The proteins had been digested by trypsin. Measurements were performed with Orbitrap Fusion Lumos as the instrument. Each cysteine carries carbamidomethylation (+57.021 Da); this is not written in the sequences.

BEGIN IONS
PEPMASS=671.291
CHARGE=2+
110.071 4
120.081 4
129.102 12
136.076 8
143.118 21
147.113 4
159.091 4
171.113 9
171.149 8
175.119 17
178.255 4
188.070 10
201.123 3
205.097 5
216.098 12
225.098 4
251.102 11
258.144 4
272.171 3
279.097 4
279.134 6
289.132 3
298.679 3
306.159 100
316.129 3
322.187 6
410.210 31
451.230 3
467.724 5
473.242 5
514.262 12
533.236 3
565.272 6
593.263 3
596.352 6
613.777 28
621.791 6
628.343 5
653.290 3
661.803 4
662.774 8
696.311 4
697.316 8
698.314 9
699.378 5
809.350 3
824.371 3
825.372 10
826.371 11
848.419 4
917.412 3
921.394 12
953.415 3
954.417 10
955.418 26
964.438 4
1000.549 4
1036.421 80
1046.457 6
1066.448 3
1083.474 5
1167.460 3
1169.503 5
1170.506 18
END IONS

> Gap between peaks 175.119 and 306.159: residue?
With a residue mass of 131.040, methionine (M) matches the gap of 131.040.

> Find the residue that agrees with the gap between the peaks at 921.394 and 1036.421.
With a residue mass of 115.027, aspartate (D) matches the gap of 115.027.

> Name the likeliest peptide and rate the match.
DYEDLREDMR (confidence 0.99)

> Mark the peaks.
136.076 Y immonium | 175.119 y1 | 251.102 a2 | 279.097 b2 | 289.132 y2-17 | 306.159 y2 | 410.210 y6(2+) | 467.724 y7(2+) | 514.262 EDLR internal | 613.777 y9(2+) | 662.774 precursor-17(2+) | 917.412 y7-17 | 921.394 b7 | 1036.421 b8 | 1046.457 y8-17 | 1167.460 b9

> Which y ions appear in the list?
y1, y2, y6, y7 and y9.

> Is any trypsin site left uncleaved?
Number missed: 1, directly after R6.